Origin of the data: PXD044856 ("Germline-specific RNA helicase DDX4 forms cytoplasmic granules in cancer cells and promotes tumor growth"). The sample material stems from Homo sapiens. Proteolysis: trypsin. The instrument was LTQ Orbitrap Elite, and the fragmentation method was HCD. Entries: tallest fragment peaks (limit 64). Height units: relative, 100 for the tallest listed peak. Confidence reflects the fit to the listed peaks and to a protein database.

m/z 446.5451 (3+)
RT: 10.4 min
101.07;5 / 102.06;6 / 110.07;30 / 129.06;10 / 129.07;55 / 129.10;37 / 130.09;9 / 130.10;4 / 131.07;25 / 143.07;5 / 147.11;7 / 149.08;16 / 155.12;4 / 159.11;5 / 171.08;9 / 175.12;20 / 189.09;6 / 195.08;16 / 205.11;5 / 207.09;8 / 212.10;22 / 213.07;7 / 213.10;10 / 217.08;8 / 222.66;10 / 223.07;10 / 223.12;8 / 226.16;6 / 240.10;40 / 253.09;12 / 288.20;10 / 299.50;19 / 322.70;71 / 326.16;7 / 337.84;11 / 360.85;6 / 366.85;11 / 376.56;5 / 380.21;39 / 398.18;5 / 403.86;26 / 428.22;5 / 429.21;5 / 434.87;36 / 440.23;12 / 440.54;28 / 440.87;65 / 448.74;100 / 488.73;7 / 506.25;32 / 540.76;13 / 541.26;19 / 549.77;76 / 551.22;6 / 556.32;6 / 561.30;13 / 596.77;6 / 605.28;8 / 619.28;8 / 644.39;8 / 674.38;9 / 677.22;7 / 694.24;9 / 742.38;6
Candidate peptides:
#1 [Gln->pyro-Glu]-QQSDHDAERLR - 0.99
Formula: C53H84N20O21; Precursor error: +1.1 ppm; Bonds covered: 8 of 10; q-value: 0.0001; Source protein: Plectin (PLEC, Q15149); Residues: 2576-2586; Species: Homo sapiens; Precursor neutral mass: 1336.613 Da; Order taken from the database: Q1-Q2, A7-E8
Explained peaks:
175.12  y1
288.20  y2
222.66  y3++
644.39  y5
322.70  y5++
380.21  y6++
448.74  y7++
506.25  y8++
337.84  y8+++
549.77  y9++
366.85  y9+++
240.10  b2
694.24  b6
556.32  y4-NH3
440.23  y7-NH3++
540.76  y9-H2O++
541.26  y9-NH3++
605.28  y10-NH3++
223.07  b2-NH3
677.22  b6-NH3
212.10  a2
440.54  prec-H2O+++
440.87  prec-NH3+++
253.09  int(DH)
101.07  imm. Q
102.06  imm. E
110.07  imm. H